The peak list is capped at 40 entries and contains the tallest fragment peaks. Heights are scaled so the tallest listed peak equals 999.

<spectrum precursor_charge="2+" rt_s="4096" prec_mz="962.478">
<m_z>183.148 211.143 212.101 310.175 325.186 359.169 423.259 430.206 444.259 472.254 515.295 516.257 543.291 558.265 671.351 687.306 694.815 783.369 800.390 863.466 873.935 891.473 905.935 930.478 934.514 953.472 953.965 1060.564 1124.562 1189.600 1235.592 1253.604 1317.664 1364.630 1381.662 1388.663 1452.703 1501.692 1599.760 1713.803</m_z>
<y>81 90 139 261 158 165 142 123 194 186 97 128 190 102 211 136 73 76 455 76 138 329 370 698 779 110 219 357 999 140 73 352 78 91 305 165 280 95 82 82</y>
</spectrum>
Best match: LPNFAQEPSEM(+15.99)AGLLYK, 0.99
Modifications: oxidation on M11; Molecular formula: C87H134N20O27S; Calculated mass: 1922.9448 Da; Explained intensity: 82%; Precursor neutral mass: 1922.941 Da; Residues the ladder does not order: P8-L14, Y16-K17
Fragment annotation:
y2	310.175
y3	423.259
y10	1124.562
y11	1253.604
y12	1381.662
y13	1452.703
y14	1599.760
y15	1713.803
y16(2+)	905.935
b2	211.143
b3	325.186
b4	472.254
b5	543.291
b6	671.351
b7	800.390
b14	1501.692
y10-64	1060.564
y11-64	1189.600
y11-18	1235.592
y12-64	1317.664
y12-17	1364.630
y16-64(2+)	873.935
b7-17	783.369
a2	183.148
a4	444.259
a5	515.295
parent-64(2+)	930.478
parent-18(2+)	953.472
parent-17(2+)	953.965
PN internal	212.101
PNF internal	359.169
PNFA internal	430.206
PNFAQ internal	558.265
PNFAQE internal	687.306

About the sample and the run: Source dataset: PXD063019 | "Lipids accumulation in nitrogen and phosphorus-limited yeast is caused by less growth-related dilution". Species in the dataset: Yarrowia lipolytica and Rhodotorula toruloides. Experimental condition: strain: IFO0880; material: cells; method: label-free data-dependent acquisition, Orbitrap Fusion Lumos. Protease used: trypsin. Peptides were fragmented with HCD.